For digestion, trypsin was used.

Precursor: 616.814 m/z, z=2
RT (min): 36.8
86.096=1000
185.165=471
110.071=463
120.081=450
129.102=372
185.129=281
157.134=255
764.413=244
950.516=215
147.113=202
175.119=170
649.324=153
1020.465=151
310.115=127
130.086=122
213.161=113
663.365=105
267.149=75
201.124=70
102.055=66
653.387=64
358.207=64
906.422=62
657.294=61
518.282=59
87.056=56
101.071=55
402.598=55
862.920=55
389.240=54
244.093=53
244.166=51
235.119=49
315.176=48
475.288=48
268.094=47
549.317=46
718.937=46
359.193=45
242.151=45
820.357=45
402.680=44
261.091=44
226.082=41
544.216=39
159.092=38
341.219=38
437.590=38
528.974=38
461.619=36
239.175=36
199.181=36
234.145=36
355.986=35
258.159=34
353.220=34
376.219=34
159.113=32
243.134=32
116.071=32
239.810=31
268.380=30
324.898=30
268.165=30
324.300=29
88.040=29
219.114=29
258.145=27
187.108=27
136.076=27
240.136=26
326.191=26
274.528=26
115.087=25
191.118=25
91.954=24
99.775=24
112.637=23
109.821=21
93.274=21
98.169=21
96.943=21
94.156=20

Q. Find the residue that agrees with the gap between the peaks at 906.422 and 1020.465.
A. They sit 114.043 apart, and that matches asparagine (N) (residue mass 114.043).

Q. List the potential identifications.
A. VLNEQMELEK
Assignment confidence: very strong

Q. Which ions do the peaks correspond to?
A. 86.096 immonium L/I | 185.165 a2 | 129.102 y1-H2O | 147.113 y1 | 649.324 y5 | 1020.465 y8 | 130.086 y1-NH3 | 213.161 b2 | 102.055 immonium E | 906.422 y7 | 518.282 y4 | 87.056 immonium N | 101.071 immonium Q | 389.240 y3 | 258.145 y2-H2O
Likely also present: ALVSVTSTVQTK/2 at m/z 617.36, with 185.129 b2 | 376.219 y3 | 475.288 y4 | 663.365 y6 | 764.413 y7 | 950.516 y9